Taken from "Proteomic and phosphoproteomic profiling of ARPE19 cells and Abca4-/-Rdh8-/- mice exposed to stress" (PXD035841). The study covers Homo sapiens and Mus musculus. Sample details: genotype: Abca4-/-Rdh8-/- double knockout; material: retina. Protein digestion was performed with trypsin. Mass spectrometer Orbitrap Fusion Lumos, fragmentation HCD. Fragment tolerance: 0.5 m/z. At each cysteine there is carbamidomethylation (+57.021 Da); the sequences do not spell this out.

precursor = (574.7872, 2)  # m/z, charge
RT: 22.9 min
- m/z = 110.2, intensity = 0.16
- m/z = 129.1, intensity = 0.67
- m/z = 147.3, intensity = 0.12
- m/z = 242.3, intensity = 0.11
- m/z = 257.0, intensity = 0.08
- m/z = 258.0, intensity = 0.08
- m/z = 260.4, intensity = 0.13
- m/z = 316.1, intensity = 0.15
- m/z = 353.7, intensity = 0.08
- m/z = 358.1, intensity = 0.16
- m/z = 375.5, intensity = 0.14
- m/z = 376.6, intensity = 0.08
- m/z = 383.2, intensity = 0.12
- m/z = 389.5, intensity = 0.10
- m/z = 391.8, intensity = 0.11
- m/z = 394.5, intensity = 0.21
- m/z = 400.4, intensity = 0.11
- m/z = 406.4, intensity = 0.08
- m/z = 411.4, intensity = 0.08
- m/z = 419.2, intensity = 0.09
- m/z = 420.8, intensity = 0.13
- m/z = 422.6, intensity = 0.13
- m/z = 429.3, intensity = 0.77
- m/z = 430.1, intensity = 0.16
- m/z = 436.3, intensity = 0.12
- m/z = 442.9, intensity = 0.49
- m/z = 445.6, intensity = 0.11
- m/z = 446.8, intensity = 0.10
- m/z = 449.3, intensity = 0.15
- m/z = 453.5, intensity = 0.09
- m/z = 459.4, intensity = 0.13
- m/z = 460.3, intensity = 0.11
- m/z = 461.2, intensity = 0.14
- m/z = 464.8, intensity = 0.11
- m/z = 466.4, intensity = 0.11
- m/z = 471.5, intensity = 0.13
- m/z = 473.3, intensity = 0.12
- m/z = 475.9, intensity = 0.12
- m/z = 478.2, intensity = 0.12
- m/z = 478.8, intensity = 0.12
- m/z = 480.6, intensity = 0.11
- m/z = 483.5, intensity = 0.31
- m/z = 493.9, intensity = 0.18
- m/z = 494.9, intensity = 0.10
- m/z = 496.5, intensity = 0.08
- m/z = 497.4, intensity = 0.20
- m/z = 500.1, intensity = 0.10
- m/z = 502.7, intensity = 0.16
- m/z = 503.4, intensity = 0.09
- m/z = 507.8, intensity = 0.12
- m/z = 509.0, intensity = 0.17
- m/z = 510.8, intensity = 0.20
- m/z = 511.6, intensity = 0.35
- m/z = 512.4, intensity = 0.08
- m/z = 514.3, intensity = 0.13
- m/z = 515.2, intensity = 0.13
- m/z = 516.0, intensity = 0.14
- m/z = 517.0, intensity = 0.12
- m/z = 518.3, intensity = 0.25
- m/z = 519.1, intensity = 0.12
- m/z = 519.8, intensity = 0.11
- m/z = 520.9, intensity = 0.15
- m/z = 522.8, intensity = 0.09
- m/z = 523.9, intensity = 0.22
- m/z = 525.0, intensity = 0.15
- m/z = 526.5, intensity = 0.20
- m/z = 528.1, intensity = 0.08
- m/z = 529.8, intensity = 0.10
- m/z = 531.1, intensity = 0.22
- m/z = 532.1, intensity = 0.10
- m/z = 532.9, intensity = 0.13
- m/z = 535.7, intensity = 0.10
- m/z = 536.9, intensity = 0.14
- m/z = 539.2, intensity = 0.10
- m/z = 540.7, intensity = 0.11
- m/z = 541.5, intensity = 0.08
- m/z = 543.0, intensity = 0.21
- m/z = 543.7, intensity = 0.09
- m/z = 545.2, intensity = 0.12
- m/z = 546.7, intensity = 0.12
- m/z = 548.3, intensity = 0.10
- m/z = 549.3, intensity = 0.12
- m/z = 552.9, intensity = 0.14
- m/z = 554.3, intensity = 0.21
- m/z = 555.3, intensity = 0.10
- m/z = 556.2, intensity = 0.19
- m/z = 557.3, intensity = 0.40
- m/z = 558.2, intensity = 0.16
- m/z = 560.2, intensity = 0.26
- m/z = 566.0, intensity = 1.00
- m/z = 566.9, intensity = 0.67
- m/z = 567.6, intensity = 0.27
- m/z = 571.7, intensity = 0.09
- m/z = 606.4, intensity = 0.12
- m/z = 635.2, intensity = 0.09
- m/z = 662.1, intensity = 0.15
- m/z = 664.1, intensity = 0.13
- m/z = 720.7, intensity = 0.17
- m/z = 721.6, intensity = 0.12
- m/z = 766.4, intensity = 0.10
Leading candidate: KYHNTICGR 50%
Neutral mass: 1147.560 Da
Peak identities: 606.4 y5, 429.3 b3, 566.0 prec-H2O(2+), 110.2 imm H, 430.1 b3 M+1